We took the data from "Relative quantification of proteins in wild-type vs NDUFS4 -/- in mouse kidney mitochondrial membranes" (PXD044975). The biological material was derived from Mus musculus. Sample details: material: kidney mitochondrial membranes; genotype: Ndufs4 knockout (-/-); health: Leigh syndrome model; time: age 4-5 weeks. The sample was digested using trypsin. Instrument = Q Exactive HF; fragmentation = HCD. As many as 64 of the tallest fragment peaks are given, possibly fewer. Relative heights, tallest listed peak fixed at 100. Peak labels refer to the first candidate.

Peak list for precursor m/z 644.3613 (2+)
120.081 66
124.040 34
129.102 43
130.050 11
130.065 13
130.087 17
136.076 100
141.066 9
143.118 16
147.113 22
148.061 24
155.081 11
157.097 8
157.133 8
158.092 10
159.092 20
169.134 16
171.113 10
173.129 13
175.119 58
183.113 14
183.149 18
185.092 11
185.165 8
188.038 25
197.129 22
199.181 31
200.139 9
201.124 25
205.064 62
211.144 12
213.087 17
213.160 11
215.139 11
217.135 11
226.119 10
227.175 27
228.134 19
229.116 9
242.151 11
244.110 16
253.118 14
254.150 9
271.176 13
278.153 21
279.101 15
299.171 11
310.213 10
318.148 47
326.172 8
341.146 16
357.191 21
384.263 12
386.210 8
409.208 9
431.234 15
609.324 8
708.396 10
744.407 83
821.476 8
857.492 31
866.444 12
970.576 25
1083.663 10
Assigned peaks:
175.119	y1 +R
744.407	y6
857.492	y7 +L
970.576	y8 +L
1083.663	y9 +I
205.064	b2 +GM[+15.9949]
318.148	b3 +I
431.234	b4 +L
158.092	y1-NH3
141.066	b2-CH4SO
254.150	b3-CH4SO
310.213	internal LPV
Shortlist:
1) GM[+15.9949]ILLPVIMER (99%)
PTMs: oxidation on M2
Calculated mass: 1286.7091 Da
Error: -0.8 ppm
Explained intensity: 28%
Bond coverage: 5 of 10
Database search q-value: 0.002
Specificity: one end was not made by the enzyme
Order taken from the database: G1-M2, P6-E10